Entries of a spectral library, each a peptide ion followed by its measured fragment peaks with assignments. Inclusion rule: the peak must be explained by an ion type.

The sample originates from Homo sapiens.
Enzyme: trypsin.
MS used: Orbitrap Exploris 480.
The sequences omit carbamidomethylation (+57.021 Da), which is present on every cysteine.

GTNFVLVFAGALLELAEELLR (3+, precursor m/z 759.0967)
(120.081,3932) "Imm-F"
(141.066,1160) "b2-18"
(158.092,642) "y1-17"
(159.077,588) "b2"
(175.119,4279) "y1"
(185.129,727) "internal-AL"
(185.165,1092) "internal-VL-28"
(199.181,666) "internal-LL-28"
(201.087,755) "internal-AE"
(213.160,1410) "internal-VL"
(215.139,1103) "internal-LE-28"
(219.113,581) "internal-FA"
(219.149,891) "internal-FV-28"
(227.176,688) "internal-LL"
(242.151,596) "internal-GAL"
(243.134,1502) "internal-LE"
(247.144,936) "internal-FV"
(255.109,1309) "b3-18"
(259.092,520) "internal-EE"
(271.177,867) "y2-17"
(273.120,1628) "b3"
(276.135,1219) "internal-FAG"
(288.203,1382) "y2"
(313.188,647) "internal-AGAL"
(330.130,1184) "internal-AEE"
(347.172,829) "internal-FAGA"
(356.217,634) "internal-LLE"
(360.228,641) "internal-FVL"
(361.188,1013) "internal-NFV"
(384.260,602) "y3-17"
(392.194,1186) "a4"
(401.288,1702) "y3"
(420.188,1498) "b4"
(443.213,1008) "internal-ELAE"
(502.227,604) "b5-17"
(519.257,777) "b5"
(530.331,3395) "y4"
(632.340,748) "b6"
(641.364,504) "y5-18"
(659.372,4347) "y5"
(713.397,496) "b7-18"
(730.410,10000) "y6"
(843.495,7875) "y7"
(954.529,1727) "y8-18"
(972.537,9689) "y8"
(1085.622,7185) "y9"
(1198.708,2443) "y10"
(1269.749,560) "y11"
(1326.766,3202) "y12"
(1397.799,1528) "y13"
(1544.864,1398) "y14"
Conf.: confident, 99%